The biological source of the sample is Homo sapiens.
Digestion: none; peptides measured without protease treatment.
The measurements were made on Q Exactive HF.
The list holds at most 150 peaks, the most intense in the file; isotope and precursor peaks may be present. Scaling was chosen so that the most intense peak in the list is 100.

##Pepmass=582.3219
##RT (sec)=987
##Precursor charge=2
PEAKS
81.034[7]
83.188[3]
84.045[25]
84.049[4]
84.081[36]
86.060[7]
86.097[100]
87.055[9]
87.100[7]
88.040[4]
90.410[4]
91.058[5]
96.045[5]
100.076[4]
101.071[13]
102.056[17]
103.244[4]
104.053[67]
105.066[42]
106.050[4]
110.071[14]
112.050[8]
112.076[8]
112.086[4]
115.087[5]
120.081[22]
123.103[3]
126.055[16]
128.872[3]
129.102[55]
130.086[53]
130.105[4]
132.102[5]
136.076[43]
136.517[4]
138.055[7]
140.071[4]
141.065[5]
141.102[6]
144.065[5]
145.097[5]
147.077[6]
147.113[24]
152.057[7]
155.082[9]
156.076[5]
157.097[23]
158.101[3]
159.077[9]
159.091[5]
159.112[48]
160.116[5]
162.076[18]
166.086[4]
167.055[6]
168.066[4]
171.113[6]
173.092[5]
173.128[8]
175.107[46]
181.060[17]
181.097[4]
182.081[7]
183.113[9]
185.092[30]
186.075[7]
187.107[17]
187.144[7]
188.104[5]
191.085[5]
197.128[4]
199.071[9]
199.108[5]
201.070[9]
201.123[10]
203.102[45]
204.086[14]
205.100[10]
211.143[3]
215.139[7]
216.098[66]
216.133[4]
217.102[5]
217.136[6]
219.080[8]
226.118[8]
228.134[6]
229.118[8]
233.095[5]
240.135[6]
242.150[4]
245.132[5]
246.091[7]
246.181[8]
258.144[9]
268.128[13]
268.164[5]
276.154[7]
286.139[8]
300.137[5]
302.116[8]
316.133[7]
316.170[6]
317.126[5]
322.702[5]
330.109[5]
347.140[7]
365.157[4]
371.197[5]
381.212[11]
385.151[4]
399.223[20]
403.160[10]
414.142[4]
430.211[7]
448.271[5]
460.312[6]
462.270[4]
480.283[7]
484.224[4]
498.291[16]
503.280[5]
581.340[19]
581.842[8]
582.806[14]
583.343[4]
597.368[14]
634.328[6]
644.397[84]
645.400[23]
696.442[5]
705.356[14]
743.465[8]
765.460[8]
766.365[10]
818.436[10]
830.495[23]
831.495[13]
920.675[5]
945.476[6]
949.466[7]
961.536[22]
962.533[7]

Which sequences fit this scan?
{"TTMSVPSTLVK": 0.99}

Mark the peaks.
imm(K-NH3) 84.081 | imm(L/I) 86.097 | imm(L/I) isotope 87.100 | imm(M) 104.053 | y1-H2O 129.102 | y1-NH3 130.086 | y1-H2O isotope 130.105 | y1 147.113 | a2 175.107 | b2-H2O 185.092 | b2 203.102 | y2 246.181 | internal-PST-H2O 268.128 | internal-PST 286.139 | b3-H2O 316.133 | y6(2+) 322.702 | internal-PSTL 399.223 | b4-H2O 403.160 | y4 460.312 | internal-PSTLV 498.291 | y6 644.397 | y6 isotope 645.400 | y7 743.465 | y8 830.495 | y8 isotope 831.495 | y9 961.536 | y9 isotope 962.533

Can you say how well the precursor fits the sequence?
m/z calculated: 582.3207. Resulting error: +2.1 ppm.

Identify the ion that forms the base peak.
The ion observed at m/z 86.097 is imm(L/I). It represents the immonium ion of leucine or isoleucine.

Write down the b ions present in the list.
b2.